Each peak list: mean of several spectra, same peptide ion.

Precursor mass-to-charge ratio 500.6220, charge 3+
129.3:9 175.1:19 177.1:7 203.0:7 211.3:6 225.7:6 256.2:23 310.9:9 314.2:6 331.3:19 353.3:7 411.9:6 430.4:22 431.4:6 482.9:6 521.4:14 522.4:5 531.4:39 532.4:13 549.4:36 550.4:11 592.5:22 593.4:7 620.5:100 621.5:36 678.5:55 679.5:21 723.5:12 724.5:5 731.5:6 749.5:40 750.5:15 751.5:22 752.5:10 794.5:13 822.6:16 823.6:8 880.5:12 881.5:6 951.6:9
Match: RVPPVAMAFTVGVR
Reliability: 99%
Runners-up: none in contention
Modifications: none
Chemical formula: C68H114N20O16S
Bonds covered: 11 of 13
Stretches of unproven order: R1-V2, G12-V13
What each peak is: 175.1: y_1 | 331.3: y_3 | 430.4: y_4 | 531.4: y_5 | 678.5: y_6 | 749.5: y_7 | 880.5: y_8 | 951.6: y_9 | 256.2: b_2 | 353.3: b_3 | 177.1: b_3^2+ | 225.7: b_4^2+ | 549.4: b_5 | 620.5: b_6 | 310.9: b_6^2+ | 751.5: b_7 | 822.6: b_8 | 411.9: b_8^2+ | 314.2: y_3-NH3 | 731.5: y_7-H2O | 521.4: a_5 | 592.5: a_6 | 431.4: y_4 13C | 550.4: b_5 13C | 621.5: b_6 13C | 679.5: y_6 13C | 750.5: y_7 13C | 752.5: b_7 13C | 823.6: b_8 13C | 881.5: y_8 13C

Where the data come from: This sample is of Zea mays origin. Fragment ions were generated by HCD. The fragment scans are low resolution (about ±0.5 m/z).